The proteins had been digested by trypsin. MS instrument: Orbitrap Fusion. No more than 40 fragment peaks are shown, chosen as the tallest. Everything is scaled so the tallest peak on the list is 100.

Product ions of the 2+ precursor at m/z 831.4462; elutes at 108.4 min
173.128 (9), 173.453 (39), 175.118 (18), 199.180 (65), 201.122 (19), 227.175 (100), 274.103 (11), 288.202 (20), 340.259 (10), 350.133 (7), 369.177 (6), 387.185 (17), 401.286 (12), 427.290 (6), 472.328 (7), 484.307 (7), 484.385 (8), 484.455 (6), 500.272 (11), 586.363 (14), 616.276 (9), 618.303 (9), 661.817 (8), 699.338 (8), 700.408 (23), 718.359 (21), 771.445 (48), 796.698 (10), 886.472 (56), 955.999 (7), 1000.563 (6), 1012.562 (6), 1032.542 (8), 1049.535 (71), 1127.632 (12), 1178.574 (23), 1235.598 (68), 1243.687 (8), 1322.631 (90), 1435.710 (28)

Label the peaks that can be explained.
175.118 → y1 +R
288.202 → y2 +L
401.286 → y3 +I
586.363 → y5 +NA
700.408 → y6 +N
771.445 → y7 +A
886.472 → y8 +D
1049.535 → y9 +Y
1178.574 → y10 +E
1235.598 → y11 +G
618.303 → y11^2+
1322.631 → y12 +S
661.817 → y12^2+
1435.710 → y13 +L
718.359 → y13^2+
227.175 → b2 +LL
340.259 → b3 +L
427.290 → b4 +S
484.307 → b5 +G
199.180 → a2
173.128 → int(LS-28)
201.122 → int(LS)
274.103 → int(SGE)
350.133 → int(GEY)
387.185 → int(LSGE)

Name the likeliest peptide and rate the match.
LLLSGEYDANNAILR, probability 99%

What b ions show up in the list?
b2, b3, b4 and b5.

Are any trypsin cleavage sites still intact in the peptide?
Zero.

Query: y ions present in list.
y1, y2, y3, y5, y6, y7, y8, y9, y10, y11, y12 and y13.

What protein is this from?
Peptide chain release factor 2 (prfB, A0AA41K5B9, Enterocloster citroniae), residues 117 to 131.